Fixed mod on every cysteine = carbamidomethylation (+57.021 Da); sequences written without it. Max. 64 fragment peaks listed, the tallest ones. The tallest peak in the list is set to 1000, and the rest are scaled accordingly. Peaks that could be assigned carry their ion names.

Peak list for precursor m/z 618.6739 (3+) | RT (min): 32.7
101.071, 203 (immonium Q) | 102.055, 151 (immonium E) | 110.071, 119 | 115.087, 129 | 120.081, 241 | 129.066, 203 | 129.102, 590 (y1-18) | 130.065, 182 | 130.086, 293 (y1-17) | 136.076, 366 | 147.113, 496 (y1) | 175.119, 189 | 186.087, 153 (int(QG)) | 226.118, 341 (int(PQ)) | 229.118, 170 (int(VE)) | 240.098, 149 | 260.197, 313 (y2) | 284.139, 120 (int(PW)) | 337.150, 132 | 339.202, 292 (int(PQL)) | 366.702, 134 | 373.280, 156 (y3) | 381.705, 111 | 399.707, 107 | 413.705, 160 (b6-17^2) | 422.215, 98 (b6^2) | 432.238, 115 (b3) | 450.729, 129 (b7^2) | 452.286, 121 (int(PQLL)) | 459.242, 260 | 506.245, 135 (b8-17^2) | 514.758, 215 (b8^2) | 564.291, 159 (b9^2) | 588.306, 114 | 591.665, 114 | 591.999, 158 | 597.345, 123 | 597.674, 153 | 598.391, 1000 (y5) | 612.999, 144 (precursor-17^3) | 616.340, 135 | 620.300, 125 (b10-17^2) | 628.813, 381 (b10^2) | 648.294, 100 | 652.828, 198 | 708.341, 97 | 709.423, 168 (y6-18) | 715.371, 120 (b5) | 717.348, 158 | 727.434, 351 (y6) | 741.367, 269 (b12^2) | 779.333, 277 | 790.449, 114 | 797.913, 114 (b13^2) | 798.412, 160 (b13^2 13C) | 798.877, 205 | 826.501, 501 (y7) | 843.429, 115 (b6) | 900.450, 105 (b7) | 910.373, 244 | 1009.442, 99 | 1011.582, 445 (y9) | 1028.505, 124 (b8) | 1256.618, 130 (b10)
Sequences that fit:
1. M[Oxidation]KRPWQGQVEPQLLK: near certain, 99%
Modifications: oxidation on M1; Chemical formula: C83H136N24O22S; Monoisotopic mass: 1852.9982 Da; Mass error: +0.9 ppm; Residues whose order the peaks leave open: M1-R3, P4-W5, P11-Q12

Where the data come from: The sample was taken from Homo sapiens. Sample details: material: right atrium biopsy; clinical group: mitral valve regurgitation; fraction: 4. Digest: trypsin. The instrument in this experiment was Q Exactive; ions were fragmented by HCD.